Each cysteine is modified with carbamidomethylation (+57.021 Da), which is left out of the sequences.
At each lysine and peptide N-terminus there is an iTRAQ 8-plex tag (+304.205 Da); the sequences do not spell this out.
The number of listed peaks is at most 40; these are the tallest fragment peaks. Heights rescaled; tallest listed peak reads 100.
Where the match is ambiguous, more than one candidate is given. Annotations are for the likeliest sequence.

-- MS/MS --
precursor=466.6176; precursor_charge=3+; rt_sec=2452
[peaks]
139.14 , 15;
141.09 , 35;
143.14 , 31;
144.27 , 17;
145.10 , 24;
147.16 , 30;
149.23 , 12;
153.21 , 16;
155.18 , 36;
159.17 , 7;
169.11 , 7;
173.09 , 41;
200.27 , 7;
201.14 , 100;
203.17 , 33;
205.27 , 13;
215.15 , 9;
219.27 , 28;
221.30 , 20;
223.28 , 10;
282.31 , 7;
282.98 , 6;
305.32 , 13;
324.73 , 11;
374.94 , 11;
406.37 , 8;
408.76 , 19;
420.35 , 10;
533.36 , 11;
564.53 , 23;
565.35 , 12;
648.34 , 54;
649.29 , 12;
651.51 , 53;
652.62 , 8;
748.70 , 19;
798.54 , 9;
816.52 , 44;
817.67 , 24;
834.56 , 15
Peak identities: 282.98 is y2^2 | 408.76 is b5-H2O^2 | 420.35 is b1 | 533.36 is b2 | 564.53 is y2 | 565.35 is y2 M+1 | 648.34 is b3 | 649.29 is b3 M+1 | 651.51 is y3 | 652.62 is y3 M+1 | 834.56 is b5
Putative IDs:
* DLDVSIK (prob. 95%)
PTMs: only the fixed ones; Chemical formula: C48[13C]14H108N14[15N]2O19; Monoisotopic mass: 1396.8387 Da; Share of listed intensity explained: 26%; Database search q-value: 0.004; Protein match: AP-1 complex subunit gamma (Ap1g1, A0A8I5Y697); Precursor neutral mass: 1396.831 Da; Residues whose order the peaks leave open: I6-K7

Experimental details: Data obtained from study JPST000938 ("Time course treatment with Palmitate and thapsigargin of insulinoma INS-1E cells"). In terms of species, the sample is from Rattus rattus. Sample details: material: INS-1E insulinoma cells; strain: INS-1E. The digestion used trypsin. Fragmentation by CID; spectra measured on LTQ Orbitrap Velos. Low-resolution MS/MS; allow 0.5 m/z on fragment masses.